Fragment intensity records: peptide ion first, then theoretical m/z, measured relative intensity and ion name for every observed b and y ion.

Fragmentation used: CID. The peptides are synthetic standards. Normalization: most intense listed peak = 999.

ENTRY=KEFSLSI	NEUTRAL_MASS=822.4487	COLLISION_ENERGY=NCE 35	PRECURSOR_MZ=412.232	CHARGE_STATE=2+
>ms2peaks
132.102:234 y1
219.134:530 y2
258.145:25 b2
332.218:37 y3
346.684:111 b6^2
405.213:173 b3
419.250:37 y4
492.245:37 b4
566.318:74 y5
605.329:765 b5
692.361:999 b6

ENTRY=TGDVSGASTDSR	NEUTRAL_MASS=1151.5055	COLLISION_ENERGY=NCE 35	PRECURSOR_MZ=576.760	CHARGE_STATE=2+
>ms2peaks
175.119:73 y1
262.151:254 y2
274.103:345 b3
318.651:36 y6^2
373.172:218 b4
377.178:73 y3
440.212:109 y9^2
460.204:363 b5
478.226:200 y4
497.725:164 y10^2
517.225:109 b6
526.236:73 y11^2
565.258:527 y5
588.262:145 b7
636.295:164 y6
675.294:91 b8
693.316:944 y7
776.342:36 b9
780.348:999 y8
879.417:182 y9
891.369:309 b10
978.401:54 b11
994.444:54 y10

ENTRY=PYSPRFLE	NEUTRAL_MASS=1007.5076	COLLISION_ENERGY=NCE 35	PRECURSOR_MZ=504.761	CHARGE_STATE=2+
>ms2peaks
148.060:20 y1
261.145:430 y2
348.155:160 b3
374.703:30 y6^2
408.213:50 y3
431.235:190 b7^2
445.208:20 b4
456.235:20 y7^2
601.309:30 b5
661.367:250 y5
748.378:999 b6
861.462:60 b7
911.462:110 y7

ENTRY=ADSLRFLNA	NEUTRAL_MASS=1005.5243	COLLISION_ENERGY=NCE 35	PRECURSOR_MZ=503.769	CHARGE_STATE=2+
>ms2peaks
187.071:160 b2
204.098:370 y2
274.103:40 b3
317.182:60 y3
387.187:30 b4
402.224:140 b7^2
410.737:260 y7^2
459.246:969 b8^2
464.250:190 y4
468.251:60 y8^2
543.289:240 b5
620.352:190 y5
690.357:110 b6
733.436:70 y6
803.441:999 b7
820.468:210 y7
917.484:30 b8

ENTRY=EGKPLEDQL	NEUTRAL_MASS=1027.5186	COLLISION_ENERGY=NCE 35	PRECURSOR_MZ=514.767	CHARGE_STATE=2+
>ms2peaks
187.071:128 b2
260.160:128 y2
263.155:64 b5^2
315.166:149 b3
327.676:85 b6^2
375.187:680 y3
385.190:128 b7^2
412.219:106 b4
421.735:85 y7^2
449.219:659 b8^2
450.245:128 y8^2
504.230:298 y4
525.303:255 b5
617.314:64 y5
654.346:531 b6
714.367:999 y6
769.373:319 b7
842.462:42 y7
897.431:191 b8
899.483:64 y8

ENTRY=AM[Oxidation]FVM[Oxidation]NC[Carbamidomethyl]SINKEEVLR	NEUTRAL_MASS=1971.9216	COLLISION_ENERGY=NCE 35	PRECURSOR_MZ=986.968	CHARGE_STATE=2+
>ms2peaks
516.314:666 y4
645.357:666 y5
773.452:333 y6
877.932:999 y14^2
887.495:999 y7
1087.611:666 y9
1247.641:333 y10
1361.684:666 y11
1508.720:333 y12

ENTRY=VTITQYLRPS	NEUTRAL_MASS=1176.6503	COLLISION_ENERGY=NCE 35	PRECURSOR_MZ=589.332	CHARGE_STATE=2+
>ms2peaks
201.123:20 b2
203.103:300 y2
359.204:330 y3
415.255:40 b4
432.732:20 y7^2
472.288:150 y4
488.285:230 b8^2
489.274:80 y8^2
536.811:100 b9^2
539.798:20 y9^2
543.314:60 b5
635.351:170 y5
706.377:50 b6
763.410:110 y6
819.461:140 b7
864.457:160 y7
975.562:999 b8
977.541:130 y8

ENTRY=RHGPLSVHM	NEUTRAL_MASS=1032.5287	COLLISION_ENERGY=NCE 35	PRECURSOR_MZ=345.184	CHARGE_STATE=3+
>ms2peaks
147.587:320 b2^2
150.058:420 y1
176.098:150 b3^2
224.624:320 b4^2
237.112:70 y4^2
281.166:539 b5^2
287.117:280 y2
294.167:739 b2
324.682:509 b6^2
351.189:490 b3
370.692:529 y7^2
374.217:130 b7^2
386.186:120 y3
439.221:30 y8^2
442.746:659 b8^2
448.242:20 b4
473.218:999 y4
561.326:30 b5
586.302:390 y5
648.358:60 b6
683.354:70 y6
740.376:60 y7
747.426:170 b7

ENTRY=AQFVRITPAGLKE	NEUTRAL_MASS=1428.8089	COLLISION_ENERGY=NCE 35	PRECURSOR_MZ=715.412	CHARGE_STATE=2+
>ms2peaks
276.155:120 y2
347.171:20 b3
389.239:40 y3
414.745:30 y8^2
446.240:70 b4
457.266:10 b8^2
492.795:20 y9^2
517.298:30 y5
521.296:70 b10^2
542.330:30 y10^2
577.838:70 b11^2
602.341:180 b5
614.351:330 y6
615.864:150 y11^2
641.885:60 b12^2
679.893:100 y12^2
816.473:500 b7
828.483:30 y8
913.525:240 b8
984.562:280 b9
1041.584:220 b10
1083.652:90 y10
1154.668:999 b11
1230.720:60 y11
1282.763:10 b12

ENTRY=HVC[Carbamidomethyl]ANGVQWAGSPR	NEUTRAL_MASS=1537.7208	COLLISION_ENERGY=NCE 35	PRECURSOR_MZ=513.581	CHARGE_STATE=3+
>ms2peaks
175.119:20 y1
272.172:70 y2
320.137:50 b6^2
337.174:150 y6^2
359.204:100 y3
369.671:410 b7^2
397.165:10 b3
401.204:200 y7^2
416.225:999 y4
433.701:100 b8^2
450.738:50 y8^2
468.202:30 b4
479.249:30 y9^2
487.262:290 y5
526.740:260 b9^2
562.259:939 b10^2
582.245:100 b5
590.769:100 b11^2
634.285:110 b12^2
639.267:180 b6
673.342:320 y6
682.812:10 b13^2
738.335:190 b7
801.400:210 y7
866.394:160 b8

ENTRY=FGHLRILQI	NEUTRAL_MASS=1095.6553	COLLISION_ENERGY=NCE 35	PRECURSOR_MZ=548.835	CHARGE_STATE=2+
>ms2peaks
260.160:50 y2
342.156:60 b3
362.716:10 b6^2
373.245:20 y3
419.258:70 b7^2
446.790:519 y7^2
455.240:40 b4
475.301:70 y8^2
483.288:999 b8^2
486.329:10 y4
611.341:50 b5
642.430:100 y5
724.425:70 b6
755.514:110 y6
837.509:250 b7
965.568:30 b8